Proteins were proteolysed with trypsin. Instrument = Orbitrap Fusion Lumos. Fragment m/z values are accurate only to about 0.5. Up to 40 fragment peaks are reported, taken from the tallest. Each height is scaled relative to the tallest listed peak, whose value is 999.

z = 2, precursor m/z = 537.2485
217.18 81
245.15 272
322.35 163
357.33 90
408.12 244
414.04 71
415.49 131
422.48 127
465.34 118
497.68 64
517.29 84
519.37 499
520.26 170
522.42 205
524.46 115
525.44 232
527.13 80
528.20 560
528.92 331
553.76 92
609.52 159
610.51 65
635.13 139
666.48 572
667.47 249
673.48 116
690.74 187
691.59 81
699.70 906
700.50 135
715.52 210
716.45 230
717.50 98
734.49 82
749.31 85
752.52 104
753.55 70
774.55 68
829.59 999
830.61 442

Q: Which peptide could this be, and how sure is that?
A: DEYGSTVFR
Reliability: 0.99
Next best: none

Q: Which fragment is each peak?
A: 217.18 [a2] | 245.15 [b2] | 322.35 [y2] | 408.12 [b3] | 415.49 [y7++] | 465.34 [b4] | 522.42 [y4] | 528.20 [parent-H2O++] | 609.52 [y5] | 610.51 [y5 13C] | 666.48 [y6] | 667.47 [y6 13C] | 734.49 [b7-H2O] | 752.52 [b7] | 829.59 [y7] | 830.61 [y7 13C]